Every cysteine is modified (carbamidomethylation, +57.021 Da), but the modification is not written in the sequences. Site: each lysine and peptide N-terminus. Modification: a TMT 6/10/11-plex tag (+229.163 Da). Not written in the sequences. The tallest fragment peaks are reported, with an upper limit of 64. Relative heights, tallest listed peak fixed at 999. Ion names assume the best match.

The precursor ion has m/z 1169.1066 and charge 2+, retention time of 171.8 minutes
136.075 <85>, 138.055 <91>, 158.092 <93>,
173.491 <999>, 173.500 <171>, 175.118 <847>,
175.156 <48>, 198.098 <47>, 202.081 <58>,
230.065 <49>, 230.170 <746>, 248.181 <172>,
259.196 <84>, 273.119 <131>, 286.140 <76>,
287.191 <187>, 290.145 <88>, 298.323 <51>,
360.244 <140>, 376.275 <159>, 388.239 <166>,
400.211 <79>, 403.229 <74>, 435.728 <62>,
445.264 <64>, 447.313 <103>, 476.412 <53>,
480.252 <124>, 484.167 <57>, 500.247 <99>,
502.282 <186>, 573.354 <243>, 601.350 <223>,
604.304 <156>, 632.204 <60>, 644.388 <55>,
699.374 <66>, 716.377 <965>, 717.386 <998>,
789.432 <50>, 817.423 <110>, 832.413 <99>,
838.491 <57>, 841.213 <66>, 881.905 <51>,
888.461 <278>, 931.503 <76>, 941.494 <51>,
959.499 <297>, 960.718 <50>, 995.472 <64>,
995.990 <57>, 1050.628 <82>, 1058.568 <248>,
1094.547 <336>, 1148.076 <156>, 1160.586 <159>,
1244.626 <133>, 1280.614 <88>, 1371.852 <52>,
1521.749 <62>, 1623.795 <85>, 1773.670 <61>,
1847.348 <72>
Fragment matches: 403.229 y3 +DRL, 287.191 b1 +G, 388.239 b2 +T, 445.264 b3 +G, 502.282 b4 +G, 601.350 b5 +V, 716.377 b6 +D, 817.423 b7 +T, 888.461 b8 +A, 959.499 b9 +A, 1058.568 b10 +V, 941.494 b9-H2O, 1094.547 b21-H2O(2+), 259.196 a1, 360.244 a2, 573.354 a5, 789.432 a7, 931.503 a9, 1160.586 precursor-NH3(2+), 273.119 internal-SNA, 230.170 cleaved tag
Proposed sequence: GTGGVDTAAVGSVFDVSNADRL, probability 90%
PTMs: only the fixed ones | Elemental formula: C96[13C]4H162N27[15N]O36 | Calculated monoisotopic mass: 2336.1811 Da | Precursor mass error: +7.5 ppm | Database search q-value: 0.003 | Cleavage: one end was not made by the enzyme

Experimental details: Taxon: Sus scrofa domesticus. Conditions of this sample: strain: Large White; material: myocardial tissue. The enzyme used for digestion was trypsin. The instrument was Orbitrap Fusion, and the fragmentation method was HCD.